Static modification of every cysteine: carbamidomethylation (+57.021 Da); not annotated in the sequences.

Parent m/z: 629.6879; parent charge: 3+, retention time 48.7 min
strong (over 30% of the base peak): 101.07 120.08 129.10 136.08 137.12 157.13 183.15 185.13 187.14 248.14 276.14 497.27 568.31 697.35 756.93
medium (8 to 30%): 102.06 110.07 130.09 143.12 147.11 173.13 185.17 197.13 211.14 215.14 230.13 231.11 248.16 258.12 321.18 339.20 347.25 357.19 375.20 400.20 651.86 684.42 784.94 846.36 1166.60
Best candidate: QFVPIK(+8.01)VEQIEAGTPGR(+10.01) (prob. 0.99)
Mods: a heavy SILAC label on K6 and a heavy SILAC label on R17 | Elemental formula: C72[13C]12H137N17[15N]6O25 | Theoretical neutral mass: 1886.0381 Da | Backbone bonds with an ion: 8 of 16 | From protein: Thioredoxin reductase 1, cytoplasmic (TXNRD1, Q16881) | Protein positions: 400-416 | Measured neutral mass: 1886.042 Da
Assigned peaks: a1 101.07, immonium E 102.06, immonium F 120.08, internal-PI-CO 183.15, y1 185.13, internal-VP 197.13, internal-PI 211.14, a2 248.14, b2-H2O 258.12, b2 276.14, y3 339.20, internal-PIK(+8.01) 347.25, b3-H2O 357.19, b3 375.20, y5 497.27, y6 568.31, y12++ 651.86, y7 697.35, y14++ 756.93

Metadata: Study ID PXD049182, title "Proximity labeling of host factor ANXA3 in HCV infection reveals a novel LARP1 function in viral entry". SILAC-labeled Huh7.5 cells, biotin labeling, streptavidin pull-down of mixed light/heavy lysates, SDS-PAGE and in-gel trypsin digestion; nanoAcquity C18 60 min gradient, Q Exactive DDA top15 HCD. Sample details: organism: Homo sapiens; hepatitis C virus; strain: Huh7.5; material: cell lysate streptavidin pull-down; extract: biotinylated proteins, streptavidin enrichment, in-gel trypsin digest. For digestion, trypsin was used. For these measurements the instrument was Q Exactive and fragmentation was done by HCD.